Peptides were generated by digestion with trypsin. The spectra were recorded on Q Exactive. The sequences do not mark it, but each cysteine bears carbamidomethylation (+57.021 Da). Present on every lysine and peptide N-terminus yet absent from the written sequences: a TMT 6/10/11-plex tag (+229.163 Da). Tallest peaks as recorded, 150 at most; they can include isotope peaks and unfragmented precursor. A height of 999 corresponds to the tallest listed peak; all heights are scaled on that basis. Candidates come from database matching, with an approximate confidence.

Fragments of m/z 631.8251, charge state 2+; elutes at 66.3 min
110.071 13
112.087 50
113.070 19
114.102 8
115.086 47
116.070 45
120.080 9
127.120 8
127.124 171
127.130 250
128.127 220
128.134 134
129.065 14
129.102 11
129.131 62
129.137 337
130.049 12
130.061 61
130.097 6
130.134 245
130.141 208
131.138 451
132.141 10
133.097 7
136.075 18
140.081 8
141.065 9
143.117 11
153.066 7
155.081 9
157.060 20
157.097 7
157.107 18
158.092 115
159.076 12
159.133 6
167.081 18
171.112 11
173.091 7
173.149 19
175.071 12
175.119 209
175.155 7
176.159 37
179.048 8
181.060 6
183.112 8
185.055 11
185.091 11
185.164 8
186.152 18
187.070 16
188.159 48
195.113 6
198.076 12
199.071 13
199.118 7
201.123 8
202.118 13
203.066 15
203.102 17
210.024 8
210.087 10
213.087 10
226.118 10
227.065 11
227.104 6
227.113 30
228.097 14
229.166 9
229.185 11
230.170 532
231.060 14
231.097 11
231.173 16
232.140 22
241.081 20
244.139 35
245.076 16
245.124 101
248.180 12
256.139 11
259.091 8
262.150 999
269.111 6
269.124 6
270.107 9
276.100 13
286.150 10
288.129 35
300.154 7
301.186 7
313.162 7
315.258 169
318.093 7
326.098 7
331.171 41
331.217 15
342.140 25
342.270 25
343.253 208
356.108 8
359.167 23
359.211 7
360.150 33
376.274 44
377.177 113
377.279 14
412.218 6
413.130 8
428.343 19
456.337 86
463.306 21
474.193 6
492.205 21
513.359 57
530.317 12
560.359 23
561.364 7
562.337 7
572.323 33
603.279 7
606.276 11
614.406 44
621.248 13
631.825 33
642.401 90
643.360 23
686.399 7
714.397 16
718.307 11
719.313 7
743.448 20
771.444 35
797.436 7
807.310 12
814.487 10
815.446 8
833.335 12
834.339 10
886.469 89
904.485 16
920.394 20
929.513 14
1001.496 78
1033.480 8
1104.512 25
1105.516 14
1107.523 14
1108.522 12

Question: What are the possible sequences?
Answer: ILGEEDN(+0.98)SR
Conf.: 0.99

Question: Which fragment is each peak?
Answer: 262.150 [y2], 230.170 [whole tag], 131.138 [reporter], 129.137 [reporter], 127.130 [reporter], 130.134 [reporter], 128.127 [reporter], 175.119 [y1], 130.141 [reporter], 343.253 [b1], 127.124 [reporter], 315.258 [a1], 128.134 [reporter], 158.092 [y1-NH3], 377.177 [y3], 245.124 [y2-NH3], 642.401 [b4], 886.469 [b6], 456.337 [b2], 1001.496 [b7], 129.131 [reporter], 513.359 [b3], 112.087 [imm(R-NH3)], 614.406 [a4], 244.139 [y2-H2O], 771.444 [b5], 360.150 [y3-NH3], 631.825 [p(2+)], 359.167 [y3-H2O], 492.205 [y4], 241.081 [internal EE-H2O], 920.394 [y8], 743.448 [a5], 428.343 [a2], 157.107 [y1-H2O], 231.173 [whole tag isotope], 187.070 [internal GE], 245.076 [internal ED], 203.066 [internal N(+0.98)S], 231.060 [internal DN(+0.98)], 621.248 [y5], 807.310 [y7], 159.076 [internal GE-CO], 175.071 [internal N(+0.98)S-CO], 171.112 [internal LG], 143.117 [internal LG-CO], 185.055 [internal N(+0.98)S-H2O], 227.065 [internal ED-H2O], 231.097 [internal EE-CO], 132.141 [reporter isotope], 127.120 [reporter], 259.091 [internal EE], 318.093 [internal DN(+0.98)S], 300.154 [internal LGE], 474.193 [y4-H2O]

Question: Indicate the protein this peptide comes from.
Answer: Serpin B8 (SERPINB8, P50452), residues 18 to 26.

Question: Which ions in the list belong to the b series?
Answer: b1, b2, b3, b4, b5, b6 and b7.

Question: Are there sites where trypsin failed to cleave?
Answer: No.